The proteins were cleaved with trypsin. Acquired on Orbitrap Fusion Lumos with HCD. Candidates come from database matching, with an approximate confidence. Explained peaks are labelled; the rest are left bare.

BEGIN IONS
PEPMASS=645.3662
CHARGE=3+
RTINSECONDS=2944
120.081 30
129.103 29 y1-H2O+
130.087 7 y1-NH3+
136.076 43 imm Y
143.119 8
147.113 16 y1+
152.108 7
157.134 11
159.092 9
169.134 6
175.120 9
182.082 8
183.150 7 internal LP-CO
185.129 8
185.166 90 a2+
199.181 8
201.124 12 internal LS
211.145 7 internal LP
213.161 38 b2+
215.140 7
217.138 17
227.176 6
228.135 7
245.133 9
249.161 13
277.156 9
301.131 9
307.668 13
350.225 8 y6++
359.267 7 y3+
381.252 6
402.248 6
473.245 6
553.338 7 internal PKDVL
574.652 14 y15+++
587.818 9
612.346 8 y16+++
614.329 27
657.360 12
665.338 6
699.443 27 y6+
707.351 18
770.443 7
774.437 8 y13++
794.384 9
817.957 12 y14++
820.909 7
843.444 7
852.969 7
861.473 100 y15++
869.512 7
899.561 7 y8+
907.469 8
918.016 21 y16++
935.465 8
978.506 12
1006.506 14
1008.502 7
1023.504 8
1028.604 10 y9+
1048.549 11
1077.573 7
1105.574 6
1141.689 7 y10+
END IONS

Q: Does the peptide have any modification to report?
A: No reportable modification.

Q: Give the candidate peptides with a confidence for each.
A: VLSSYDKIESLPKDVLK
P(correct): 0.99
Other possibilities: none found